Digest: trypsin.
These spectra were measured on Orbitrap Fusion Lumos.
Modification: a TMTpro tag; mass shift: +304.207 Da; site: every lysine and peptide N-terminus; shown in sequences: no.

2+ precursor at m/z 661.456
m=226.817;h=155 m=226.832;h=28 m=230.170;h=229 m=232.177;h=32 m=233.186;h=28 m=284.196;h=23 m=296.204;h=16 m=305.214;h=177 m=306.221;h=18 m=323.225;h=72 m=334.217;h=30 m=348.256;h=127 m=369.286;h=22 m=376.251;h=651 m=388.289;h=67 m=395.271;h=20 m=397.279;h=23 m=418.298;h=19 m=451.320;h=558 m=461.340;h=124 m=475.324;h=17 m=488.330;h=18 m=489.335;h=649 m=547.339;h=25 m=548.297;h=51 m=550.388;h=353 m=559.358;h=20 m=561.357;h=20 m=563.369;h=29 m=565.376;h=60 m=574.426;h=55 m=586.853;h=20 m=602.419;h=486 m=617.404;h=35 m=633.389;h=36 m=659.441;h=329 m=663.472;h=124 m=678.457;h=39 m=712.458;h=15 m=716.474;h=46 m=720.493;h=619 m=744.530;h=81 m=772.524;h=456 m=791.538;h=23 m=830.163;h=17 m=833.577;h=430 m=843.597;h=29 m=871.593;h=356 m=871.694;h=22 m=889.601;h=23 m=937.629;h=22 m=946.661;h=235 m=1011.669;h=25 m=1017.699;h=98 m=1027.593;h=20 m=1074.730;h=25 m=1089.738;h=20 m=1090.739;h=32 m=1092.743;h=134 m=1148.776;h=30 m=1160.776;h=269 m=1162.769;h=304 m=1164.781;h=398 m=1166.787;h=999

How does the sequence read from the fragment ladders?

Converting the precursor at m/z 661.456 (2+) to neutral mass gives 1320.897 Da.

With water plus a proton (19.018) as the starting point, the y ladder from the C-terminus reads:
y1 451.320: +432.302 = K(+304.21)
y2 550.388: +99.068 = V
y3 663.472: +113.084 = L/I
y4 720.493: +57.021 = G
y5 833.577: +113.084 = L/I
y6 946.661: +113.084 = L/I
The gap from the last y ion to the whole peptide (MH+) is 375.24, which corresponds to A with the terminal +304.21

Beginning at a proton (1.007), read the b ions from the N-terminus:
b1 376.251: +375.244 = A with the terminal +304.21
b2 489.335: +113.084 = L/I
b3 602.419: +113.084 = L/I
b4 659.441: +57.022 = G
b5 772.524: +113.083 = L/I
b6 871.593: +99.069 = V
Remainder from the last b ion to MH+ minus water: 432.30 = K(+304.21)

The matched peptide reads AIIGLVK and has a calculated mass of 1320.899 Da. Caveat: nothing in these steps tells L from I.

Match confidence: almost certain, 99%
Peak labels: 284.196 internal IIG | 305.214 tag ion | 348.256 a1+ | 376.251 b1+ | 397.279 internal IIGL | 451.320 y1+ | 461.340 a2+ | 489.335 b2+ | 550.388 y2+ | 574.426 a3+ | 602.419 b3+ | 659.441 b4+ | 663.472 y3+ | 720.493 y4+ | 744.530 a5+ | 772.524 b5+ | 833.577 y5+ | 843.597 a6+ | 871.593 b6+ | 946.661 y6+